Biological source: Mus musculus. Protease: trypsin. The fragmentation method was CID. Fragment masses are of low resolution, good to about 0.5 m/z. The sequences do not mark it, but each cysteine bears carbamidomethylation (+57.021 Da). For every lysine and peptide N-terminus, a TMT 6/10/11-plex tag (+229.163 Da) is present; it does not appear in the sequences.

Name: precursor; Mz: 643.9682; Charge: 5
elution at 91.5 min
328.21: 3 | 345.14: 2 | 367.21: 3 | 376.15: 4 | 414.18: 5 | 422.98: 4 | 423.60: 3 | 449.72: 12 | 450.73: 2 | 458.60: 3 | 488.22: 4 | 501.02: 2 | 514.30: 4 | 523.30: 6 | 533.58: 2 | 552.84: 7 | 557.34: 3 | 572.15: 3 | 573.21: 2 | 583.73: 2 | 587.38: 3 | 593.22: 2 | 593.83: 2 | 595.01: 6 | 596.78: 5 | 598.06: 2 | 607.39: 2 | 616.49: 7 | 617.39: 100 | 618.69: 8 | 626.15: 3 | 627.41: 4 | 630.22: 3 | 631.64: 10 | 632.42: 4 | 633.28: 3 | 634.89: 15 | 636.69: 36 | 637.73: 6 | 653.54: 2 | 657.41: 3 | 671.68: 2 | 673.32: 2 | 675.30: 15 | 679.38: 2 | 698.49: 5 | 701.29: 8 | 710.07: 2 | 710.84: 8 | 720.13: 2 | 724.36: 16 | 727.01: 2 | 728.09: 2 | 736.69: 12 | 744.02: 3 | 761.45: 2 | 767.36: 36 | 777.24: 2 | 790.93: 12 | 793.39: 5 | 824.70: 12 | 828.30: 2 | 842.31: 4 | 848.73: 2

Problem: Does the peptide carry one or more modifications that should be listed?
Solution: No, there is none to report.

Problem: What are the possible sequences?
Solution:
#1 EAAATATAEFLQLHLESVEELKK (very high)

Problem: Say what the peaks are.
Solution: b5 at 673.32; y9++ or y15+++ at 767.36

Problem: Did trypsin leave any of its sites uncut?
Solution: 1, on the C-terminal side of K22.